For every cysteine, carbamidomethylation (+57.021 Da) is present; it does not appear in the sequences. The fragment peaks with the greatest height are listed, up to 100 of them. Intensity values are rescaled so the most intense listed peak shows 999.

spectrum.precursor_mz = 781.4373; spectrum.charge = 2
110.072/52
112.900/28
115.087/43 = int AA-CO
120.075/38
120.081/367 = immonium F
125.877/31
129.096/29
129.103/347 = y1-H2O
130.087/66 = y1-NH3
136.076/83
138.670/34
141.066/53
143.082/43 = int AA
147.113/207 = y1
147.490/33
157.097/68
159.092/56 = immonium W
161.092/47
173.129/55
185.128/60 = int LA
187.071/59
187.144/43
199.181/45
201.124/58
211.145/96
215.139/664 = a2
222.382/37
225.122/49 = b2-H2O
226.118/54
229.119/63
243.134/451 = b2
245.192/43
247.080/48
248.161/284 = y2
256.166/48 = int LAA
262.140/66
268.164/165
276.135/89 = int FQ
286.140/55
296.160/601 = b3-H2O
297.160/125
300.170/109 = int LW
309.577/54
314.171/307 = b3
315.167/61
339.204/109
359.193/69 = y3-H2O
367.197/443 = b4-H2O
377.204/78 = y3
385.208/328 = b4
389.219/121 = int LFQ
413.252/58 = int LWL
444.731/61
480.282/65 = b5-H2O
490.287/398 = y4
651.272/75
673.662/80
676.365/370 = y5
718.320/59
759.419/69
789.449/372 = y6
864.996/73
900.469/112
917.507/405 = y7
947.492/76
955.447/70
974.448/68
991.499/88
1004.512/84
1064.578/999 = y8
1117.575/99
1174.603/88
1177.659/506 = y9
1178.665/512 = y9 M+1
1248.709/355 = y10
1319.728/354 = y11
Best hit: ELAALFQLWLETK (prob. 0.99)
Mods: none | Molecular formula: C75H116N16O20 | Matched intensity: 76% | From protein: Nuclear factor related to kappa-B-binding protein (NFRKB, Q6P4R8) | Position in protein: 470-482 | Species: Homo sapiens | Order not fixed by the main ion series: E1-L2

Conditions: The sample is from Homo sapiens. Experimental condition: strain: U2OS; treatment: untreated; time: 0 h; extract: His10-SUMO-2 conjugate purification (denaturing). Digestion: trypsin. Fragmented using HCD.